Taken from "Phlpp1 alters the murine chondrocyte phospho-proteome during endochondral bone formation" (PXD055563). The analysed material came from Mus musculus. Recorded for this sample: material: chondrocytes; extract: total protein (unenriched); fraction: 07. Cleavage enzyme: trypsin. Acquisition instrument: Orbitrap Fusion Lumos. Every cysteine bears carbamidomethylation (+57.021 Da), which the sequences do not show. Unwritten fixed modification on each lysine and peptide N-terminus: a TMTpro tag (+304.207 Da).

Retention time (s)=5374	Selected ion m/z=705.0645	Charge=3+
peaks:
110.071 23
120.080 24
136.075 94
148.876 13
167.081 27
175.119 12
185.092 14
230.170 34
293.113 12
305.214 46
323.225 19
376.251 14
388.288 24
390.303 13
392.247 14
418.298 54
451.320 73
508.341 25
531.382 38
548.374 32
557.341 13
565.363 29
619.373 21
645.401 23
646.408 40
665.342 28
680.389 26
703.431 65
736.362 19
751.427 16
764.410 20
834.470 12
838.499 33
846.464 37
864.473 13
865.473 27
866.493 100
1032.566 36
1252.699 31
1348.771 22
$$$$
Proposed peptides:
- LIN(deam)GYPSVVNADNK (very high)
Modified residues: deamidation on N3; Elemental formula: C82[13C]14H155N19[15N]4O29; Calculated mass: 2112.1712 Da; Mass error: +0.2 ppm; Protein match: PAX3- and PAX7-binding protein 1 (Paxbp1, P58501); Neutral mass: 2112.172 Da
Assigned peaks:
immonium Y 136.075
int. PS-H2O 167.081
int. PS 185.092
intact tag 305.214
a(1) 390.303
b(1) 418.298
y(1) 451.320
b(2) 531.382
y(2) 565.363
b(3) 646.408
y(3) 680.389
b(4) 703.431
y(4) 751.427
a(5) 838.499
y(5) 865.473
b(5) 866.493
b(7)-H2O 1032.566